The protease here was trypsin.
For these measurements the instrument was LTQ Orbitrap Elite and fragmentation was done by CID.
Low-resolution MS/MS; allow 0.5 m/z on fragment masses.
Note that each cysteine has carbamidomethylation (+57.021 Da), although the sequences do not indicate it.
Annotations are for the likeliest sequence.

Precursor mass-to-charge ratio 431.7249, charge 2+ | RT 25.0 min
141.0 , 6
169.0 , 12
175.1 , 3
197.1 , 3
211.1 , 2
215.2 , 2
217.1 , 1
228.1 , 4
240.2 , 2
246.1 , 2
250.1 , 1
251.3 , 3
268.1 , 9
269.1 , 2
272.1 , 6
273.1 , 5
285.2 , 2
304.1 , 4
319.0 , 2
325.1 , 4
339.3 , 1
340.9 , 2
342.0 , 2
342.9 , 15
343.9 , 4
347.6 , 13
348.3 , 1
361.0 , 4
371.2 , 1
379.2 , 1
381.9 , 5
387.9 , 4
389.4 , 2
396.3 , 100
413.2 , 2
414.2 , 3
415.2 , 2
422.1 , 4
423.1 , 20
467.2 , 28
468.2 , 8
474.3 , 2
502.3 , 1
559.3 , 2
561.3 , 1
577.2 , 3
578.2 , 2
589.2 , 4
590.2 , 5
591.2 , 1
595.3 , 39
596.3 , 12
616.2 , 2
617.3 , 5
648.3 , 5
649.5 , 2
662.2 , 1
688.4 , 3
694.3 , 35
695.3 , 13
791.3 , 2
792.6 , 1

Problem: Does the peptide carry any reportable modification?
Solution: None.

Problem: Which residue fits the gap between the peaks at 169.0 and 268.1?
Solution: The spacing of 99.1 matches valine (V), whose residue mass is 99.1.

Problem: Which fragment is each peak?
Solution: b(4) or y(6)++ 396.3; y(4) 595.3; y(5) 694.3; y(3) 467.2; y(5)++ 347.6; y(5) 13C 695.3; y(4) 13C 596.3; b(2) 169.0; b(3) 268.1; y(3) 13C 468.2; a(2) 141.0; y(2) 304.1; y(1) 175.1; b(6) 688.4; y(4)-H2O 577.2; y(6) 791.3

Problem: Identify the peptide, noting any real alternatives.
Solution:
1) APVQYER (99%)